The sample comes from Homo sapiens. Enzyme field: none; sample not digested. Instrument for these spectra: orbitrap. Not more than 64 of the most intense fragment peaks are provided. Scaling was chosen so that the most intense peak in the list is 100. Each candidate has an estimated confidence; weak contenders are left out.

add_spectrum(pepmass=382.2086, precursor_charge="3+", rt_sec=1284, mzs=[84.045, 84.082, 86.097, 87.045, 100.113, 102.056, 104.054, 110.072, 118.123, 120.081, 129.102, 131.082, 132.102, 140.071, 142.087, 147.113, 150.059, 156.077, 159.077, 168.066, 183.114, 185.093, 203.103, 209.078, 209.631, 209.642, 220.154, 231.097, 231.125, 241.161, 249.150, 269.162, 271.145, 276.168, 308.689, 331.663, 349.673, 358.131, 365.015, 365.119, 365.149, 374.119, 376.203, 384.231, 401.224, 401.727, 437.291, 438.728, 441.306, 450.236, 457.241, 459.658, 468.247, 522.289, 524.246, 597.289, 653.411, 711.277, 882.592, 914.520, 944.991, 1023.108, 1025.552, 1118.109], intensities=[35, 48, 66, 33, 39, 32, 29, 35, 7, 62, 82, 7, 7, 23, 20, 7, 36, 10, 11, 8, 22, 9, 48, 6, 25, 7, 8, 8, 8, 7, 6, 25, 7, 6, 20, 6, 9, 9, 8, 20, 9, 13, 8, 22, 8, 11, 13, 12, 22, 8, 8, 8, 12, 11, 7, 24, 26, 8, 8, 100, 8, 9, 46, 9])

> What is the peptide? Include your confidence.
TEFNKQKHL
Reliability: very high, 99%
Competing matches: n/a

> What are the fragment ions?
immonium E-H2O: 84.045
immonium K-NH3: 84.082
immonium L/I: 86.097
immonium E: 102.056
immonium H: 110.072
immonium F: 120.081
y1: 132.102
a2: 203.103
b2: 231.097
y2: 269.162
p-H2O³⁺: 376.203
y6²⁺: 384.231
b7²⁺: 438.728
y8²⁺: 522.289
y5: 653.411
y7: 914.520
y8-H2O: 1025.552

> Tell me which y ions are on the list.
y1, y2, y5, y6, y7 and y8.

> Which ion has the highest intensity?
m/z 914.520 corresponds to y7, i.e. the last 7 residues (FNKQKHL), charge 1+.

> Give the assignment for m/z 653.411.
The peak at m/z 653.411 is the ion y5, which here means the last 5 residues (KQKHL), charge 1+.

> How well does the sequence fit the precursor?
By calculation the m/z is 382.2085, which means an error of +0.3 ppm.